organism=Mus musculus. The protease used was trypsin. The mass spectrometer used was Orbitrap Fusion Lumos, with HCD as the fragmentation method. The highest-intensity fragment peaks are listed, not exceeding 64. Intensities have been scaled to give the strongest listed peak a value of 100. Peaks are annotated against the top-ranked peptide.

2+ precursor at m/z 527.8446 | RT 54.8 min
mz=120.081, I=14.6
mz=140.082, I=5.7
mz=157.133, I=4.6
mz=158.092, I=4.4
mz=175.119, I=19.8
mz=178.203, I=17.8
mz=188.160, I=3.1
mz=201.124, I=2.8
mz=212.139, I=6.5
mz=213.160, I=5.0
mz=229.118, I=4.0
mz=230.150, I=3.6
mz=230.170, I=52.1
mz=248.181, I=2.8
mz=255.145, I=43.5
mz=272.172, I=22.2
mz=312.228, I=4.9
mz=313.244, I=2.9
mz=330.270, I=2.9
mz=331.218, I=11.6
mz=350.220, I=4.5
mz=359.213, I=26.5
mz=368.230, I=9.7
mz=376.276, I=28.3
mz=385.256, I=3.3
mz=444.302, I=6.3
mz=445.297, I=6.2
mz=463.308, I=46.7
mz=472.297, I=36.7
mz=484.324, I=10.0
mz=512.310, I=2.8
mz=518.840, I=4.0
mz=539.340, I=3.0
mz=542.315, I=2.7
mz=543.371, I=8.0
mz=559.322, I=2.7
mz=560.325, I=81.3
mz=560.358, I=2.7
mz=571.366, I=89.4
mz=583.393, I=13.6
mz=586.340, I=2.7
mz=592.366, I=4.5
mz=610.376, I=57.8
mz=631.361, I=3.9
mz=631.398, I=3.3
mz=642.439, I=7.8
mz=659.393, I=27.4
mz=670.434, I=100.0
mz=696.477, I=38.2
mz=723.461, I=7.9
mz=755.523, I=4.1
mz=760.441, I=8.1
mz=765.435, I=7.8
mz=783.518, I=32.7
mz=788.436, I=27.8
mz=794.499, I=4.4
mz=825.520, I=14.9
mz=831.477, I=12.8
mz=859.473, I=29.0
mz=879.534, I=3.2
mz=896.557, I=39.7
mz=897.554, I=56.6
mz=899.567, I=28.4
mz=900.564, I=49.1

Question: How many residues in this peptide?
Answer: 7 amino acid residues.

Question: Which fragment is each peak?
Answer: 175.119 -> y1 +R; 272.172 -> y2 +P; 385.256 -> y3 +L; 484.324 -> y4 +V; 583.393 -> y5 +V; 696.477 -> y6 +L; 359.213 -> b1 +[TMT6plex]-E; 472.297 -> b2 +L; 571.366 -> b3 +V; 670.434 -> b4 +V; 783.518 -> b5 +L; 158.092 -> y1-NH3; 255.145 -> y2-NH3; 368.230 -> y3-NH3; 331.218 -> a1; 444.302 -> a2; 543.371 -> a3; 642.439 -> a4; 755.523 -> a5; 518.840 -> prec-H2O++; 213.160 -> internal-LV; 312.228 -> internal-LVV; 230.170 -> whole tag

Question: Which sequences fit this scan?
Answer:
- [TMT6plex]-ELVVLPR	confident, 99%

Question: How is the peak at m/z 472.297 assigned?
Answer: Peak at m/z 472.297, assigned b2: the first 2 residues (EL), charge 1+.

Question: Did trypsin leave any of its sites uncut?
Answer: Missed sites: 0.